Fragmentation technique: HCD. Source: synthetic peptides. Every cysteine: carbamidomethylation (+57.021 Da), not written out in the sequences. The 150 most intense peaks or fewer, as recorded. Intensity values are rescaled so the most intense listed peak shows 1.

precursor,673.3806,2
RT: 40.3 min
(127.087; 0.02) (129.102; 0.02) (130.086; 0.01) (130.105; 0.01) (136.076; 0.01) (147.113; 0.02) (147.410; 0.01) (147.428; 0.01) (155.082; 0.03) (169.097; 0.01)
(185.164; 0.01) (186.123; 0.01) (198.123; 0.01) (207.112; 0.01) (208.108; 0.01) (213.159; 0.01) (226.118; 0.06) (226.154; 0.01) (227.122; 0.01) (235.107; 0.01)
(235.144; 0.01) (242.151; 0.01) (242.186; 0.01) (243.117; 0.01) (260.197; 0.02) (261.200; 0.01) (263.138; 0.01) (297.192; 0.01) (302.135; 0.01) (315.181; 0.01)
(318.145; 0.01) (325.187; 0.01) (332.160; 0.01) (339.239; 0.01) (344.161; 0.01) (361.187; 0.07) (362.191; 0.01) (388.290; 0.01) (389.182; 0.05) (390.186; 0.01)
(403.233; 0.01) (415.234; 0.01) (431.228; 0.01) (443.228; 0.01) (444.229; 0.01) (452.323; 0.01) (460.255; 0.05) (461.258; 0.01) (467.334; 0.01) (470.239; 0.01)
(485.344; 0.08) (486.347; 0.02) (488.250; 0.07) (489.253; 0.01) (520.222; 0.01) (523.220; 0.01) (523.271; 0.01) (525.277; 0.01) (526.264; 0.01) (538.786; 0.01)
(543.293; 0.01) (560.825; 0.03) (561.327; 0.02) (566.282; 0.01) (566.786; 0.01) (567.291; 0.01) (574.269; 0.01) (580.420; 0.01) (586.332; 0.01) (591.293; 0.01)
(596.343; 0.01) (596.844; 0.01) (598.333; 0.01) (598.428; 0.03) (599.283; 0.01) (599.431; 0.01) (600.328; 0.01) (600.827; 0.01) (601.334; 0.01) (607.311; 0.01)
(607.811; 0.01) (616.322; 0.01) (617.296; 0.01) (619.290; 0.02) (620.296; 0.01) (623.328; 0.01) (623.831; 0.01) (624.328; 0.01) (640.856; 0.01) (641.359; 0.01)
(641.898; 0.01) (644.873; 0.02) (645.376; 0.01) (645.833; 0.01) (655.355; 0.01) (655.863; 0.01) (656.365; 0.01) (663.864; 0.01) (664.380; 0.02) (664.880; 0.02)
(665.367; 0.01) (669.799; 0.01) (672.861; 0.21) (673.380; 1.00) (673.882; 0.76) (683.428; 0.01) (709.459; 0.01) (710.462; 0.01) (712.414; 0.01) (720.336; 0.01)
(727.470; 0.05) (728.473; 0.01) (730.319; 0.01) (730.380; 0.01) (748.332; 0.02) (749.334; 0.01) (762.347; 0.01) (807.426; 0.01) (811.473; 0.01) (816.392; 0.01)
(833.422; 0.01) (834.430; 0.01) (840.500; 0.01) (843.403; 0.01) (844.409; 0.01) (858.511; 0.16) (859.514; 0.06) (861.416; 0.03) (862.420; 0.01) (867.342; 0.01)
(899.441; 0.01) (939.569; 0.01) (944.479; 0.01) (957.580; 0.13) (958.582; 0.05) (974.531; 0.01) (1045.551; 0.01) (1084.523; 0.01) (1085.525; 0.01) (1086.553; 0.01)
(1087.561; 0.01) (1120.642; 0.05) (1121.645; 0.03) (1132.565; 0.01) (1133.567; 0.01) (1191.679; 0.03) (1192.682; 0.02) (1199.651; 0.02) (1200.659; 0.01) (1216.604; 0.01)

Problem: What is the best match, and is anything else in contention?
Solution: GPAYVMELPKLK (99%)

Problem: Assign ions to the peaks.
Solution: 147.113: y1, 260.197: y2, 388.290: y3, 485.344: y4, 598.428: y5, 727.470: y6, 858.511: y7, 957.580: y8, 1120.642: y9, 560.825: y9++, 1191.679: y10, 596.343: y10++, 644.873: y11++, 155.082: b2, 226.118: b3, 389.182: b4, 488.250: b5, 619.290: b6, 748.332: b7, 861.416: b8, 1199.651: b11, 600.328: b11++, 129.102: y1-H2O, 130.086: y1-NH3, 242.186: y2-H2O, 467.334: y4-H2O, 709.459: y6-H2O, 840.500: y7-H2O, 939.569: y8-H2O, 208.108: b3-H2O, 470.239: b5-H2O, 730.319: b7-H2O, 843.403: b8-H2O, 127.087: a2, 198.123: a3, 361.187: a4, 460.255: a5, 591.293: a6, 720.336: a7, 833.422: a8, 664.380: precursor-H2O++, 673.380: precursor++, 169.097: PA internal, 207.112: AY-CO internal, 226.154: PK internal, 235.107: AY internal, 235.144: YV-CO internal, 263.138: YV internal, 332.160: PAY internal, 339.239: LPK internal, 431.228: PAYV internal, 452.323: LPKL internal, 523.220: YVME internal, 136.076: Imm-Y, 130.105: y1-H2O iso1, 227.122: b3 iso1, 261.200: y2 iso1, 362.191: a4 iso1, 390.186: b4 iso1, 461.258: a5 iso1, 486.347: y4 iso1, 489.253: b5 iso1, 561.327: y9++ iso1, 596.844: y10++ iso1, 599.431: y5 iso1, 600.827: b11++ iso1, 601.334: b11++ iso2, 620.296: b6 iso1, 645.376: y11++ iso1, 664.880: precursor-H2O++ iso1, 673.882: precursor++ iso1, 710.462: y6-H2O iso1, 728.473: y6 iso1, 749.334: b7 iso1, 834.430: a8 iso1, 844.409: b8-H2O iso1, 859.514: y7 iso1, 862.420: b8 iso1, 958.582: y8 iso1, 1121.645: y9 iso1, 1192.682: y10 iso1, 1200.659: b11 iso1

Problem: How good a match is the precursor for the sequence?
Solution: Theoretical m/z 673.3810; mass error -0.7 ppm.

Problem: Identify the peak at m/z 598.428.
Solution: m/z 598.428 is assigned as y5, that is, the last 5 residues (LPKLK), charge 1+.

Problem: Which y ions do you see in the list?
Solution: y1, y2, y3, y4, y5, y6, y7, y8, y9, y10 and y11.

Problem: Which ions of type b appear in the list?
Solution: b2, b3, b4, b5, b6, b7, b8 and b11.